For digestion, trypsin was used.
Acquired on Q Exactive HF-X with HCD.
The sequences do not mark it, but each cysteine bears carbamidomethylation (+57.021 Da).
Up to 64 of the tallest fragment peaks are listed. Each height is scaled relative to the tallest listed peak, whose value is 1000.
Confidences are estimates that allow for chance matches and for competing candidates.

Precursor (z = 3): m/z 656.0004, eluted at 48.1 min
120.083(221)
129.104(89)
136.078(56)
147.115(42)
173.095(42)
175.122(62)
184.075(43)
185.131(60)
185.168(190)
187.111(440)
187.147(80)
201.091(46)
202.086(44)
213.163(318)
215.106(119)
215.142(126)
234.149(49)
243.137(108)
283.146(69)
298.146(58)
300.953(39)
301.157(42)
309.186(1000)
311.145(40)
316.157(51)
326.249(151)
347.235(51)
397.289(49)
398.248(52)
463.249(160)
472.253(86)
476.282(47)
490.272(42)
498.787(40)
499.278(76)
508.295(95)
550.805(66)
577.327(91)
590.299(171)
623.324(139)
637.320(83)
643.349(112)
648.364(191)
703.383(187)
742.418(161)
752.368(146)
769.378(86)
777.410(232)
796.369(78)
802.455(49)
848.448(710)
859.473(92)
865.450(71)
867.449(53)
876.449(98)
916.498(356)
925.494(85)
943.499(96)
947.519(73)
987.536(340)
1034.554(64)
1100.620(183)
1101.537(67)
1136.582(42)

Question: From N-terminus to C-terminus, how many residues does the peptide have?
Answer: The peptide is 17 residues long.

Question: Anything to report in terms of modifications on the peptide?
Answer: Yes, as follows: deamidation on N13.

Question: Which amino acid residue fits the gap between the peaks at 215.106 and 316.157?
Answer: The spacing comes out at 101.051. That corresponds to threonine (T), residue mass 101.048.

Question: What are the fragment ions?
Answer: {"y(1)": 175.122, "y(4)": 508.295, "y(5)": 623.324, "y(6)": 752.368, "y(7)": 865.450, "y(10)": 1136.582, "y(11)^2": 637.320, "y(13)^2": 769.378, "y(15)^2": 876.449, "b(2)": 215.106, "b(3)": 316.157, "b(10)": 1101.537, "y(15)-H2O^2": 867.449, "b(3)-H2O": 298.146, "a(2)": 187.111, "imm. Y": 136.078}

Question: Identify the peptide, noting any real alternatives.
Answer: DVTIYTHDGVIEN(deam)GYIR
ID confidence: 0.99

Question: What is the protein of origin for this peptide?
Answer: N-acetylglucosamine-6-phosphate deacetylase (nagA, A0A1D2LZL7, Brochothrix thermosphacta), residues 7 to 23.